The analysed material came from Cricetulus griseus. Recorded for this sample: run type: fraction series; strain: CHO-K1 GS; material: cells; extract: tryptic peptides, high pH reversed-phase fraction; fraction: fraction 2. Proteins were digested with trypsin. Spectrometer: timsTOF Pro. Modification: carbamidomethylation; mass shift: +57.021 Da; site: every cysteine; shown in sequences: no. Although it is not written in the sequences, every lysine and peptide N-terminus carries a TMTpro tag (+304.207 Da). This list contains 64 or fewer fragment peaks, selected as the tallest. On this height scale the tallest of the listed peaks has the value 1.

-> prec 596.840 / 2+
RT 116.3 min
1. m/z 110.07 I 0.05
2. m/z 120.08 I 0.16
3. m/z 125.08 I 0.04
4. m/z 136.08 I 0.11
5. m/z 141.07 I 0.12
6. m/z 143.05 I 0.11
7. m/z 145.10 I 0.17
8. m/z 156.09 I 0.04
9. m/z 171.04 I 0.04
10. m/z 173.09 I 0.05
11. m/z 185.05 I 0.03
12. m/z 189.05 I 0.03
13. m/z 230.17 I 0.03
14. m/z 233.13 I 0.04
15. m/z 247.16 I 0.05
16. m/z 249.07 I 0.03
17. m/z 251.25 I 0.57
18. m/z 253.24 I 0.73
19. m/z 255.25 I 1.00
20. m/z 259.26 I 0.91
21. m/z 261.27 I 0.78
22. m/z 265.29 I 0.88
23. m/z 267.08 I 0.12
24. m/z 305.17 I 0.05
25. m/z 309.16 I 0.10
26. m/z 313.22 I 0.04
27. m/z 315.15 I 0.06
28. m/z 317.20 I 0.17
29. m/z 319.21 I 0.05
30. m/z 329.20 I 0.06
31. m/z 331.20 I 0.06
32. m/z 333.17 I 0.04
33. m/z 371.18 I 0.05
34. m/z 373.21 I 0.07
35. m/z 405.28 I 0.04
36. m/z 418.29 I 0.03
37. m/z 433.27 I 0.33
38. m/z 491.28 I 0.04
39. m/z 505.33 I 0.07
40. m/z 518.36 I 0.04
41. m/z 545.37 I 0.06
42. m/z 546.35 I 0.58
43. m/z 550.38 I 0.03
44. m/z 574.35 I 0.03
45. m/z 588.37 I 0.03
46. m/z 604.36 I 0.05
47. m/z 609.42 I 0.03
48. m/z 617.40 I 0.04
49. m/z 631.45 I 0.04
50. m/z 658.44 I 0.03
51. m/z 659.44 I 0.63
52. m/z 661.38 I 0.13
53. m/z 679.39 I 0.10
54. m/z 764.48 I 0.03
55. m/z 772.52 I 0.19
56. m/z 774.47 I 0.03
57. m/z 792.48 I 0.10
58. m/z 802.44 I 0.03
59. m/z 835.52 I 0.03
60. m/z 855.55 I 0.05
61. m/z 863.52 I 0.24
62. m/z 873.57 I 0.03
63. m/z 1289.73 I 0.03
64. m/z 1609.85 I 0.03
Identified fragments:
249.07 y2
433.27 b1
546.35 b2
659.44 b3
772.52 b4
873.57 b5
855.55 b5-H2O
405.28 a1
518.36 a2
631.45 a3
Likeliest peptide: QLLLTADD
Reliability: 98%
Chemical formula: C46[13C]7H90N10[15N]2O18; Intensity explained: 20%; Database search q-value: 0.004; Peptide ends: one end was not made by the enzyme; Residues whose order the peaks leave open: none